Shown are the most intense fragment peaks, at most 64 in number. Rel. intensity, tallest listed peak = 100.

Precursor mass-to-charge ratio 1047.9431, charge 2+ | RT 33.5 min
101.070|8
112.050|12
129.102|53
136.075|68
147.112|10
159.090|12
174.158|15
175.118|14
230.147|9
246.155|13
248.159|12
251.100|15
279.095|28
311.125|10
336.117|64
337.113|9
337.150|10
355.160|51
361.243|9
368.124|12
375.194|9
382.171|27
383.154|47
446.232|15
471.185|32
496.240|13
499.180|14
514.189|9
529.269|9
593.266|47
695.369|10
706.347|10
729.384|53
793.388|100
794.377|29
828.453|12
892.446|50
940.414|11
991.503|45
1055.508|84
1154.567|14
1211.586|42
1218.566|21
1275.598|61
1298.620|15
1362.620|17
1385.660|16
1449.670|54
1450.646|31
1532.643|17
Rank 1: DYGYM[Oxidation]SSGYYVSLM[Oxidation]AEAR (prob. 99%)
Modifications: oxidation on M5 and oxidation on M14; Elemental formula: C91H131N21O32S2; Calculated mass: 2093.8710 Da; Error: +0.3 ppm; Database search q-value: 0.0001; Protein's organism: Vibrio cholerae; Order taken from the database: D1-Y2
Marked peaks: y1 = 175.118 | y2 = 246.155 | y3 = 375.194 | y4 = 446.232 | y5 = 593.266 | y6 = 706.347 | y7 = 793.388 | y8 = 892.446 | y9 = 1055.508 | y10 = 1218.566 | y11 = 1275.598 | y12 = 1362.620 | y13 = 1449.670 | b2 = 279.095 | b3 = 336.117 | b4 = 499.180 | y5-CH4SO = 529.269 | y7-CH4SO = 729.384 | y8-CH4SO = 828.453 | y10-CH4SO = 1154.567 | y12-CH4SO = 1298.620 | y13-CH4SO = 1385.660 | a2 = 251.100 | a4 = 471.185 | int. GYM[Oxidation] = 368.124 | imm. Y = 136.075

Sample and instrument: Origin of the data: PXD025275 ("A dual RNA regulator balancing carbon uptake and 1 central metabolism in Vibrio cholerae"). Organism of origin: Vibrio cholerae O1 biovar El Tor str. N16961. Cleavage enzyme: trypsin. Instrument used: Q Exactive Plus. Fragmentation used: HCD.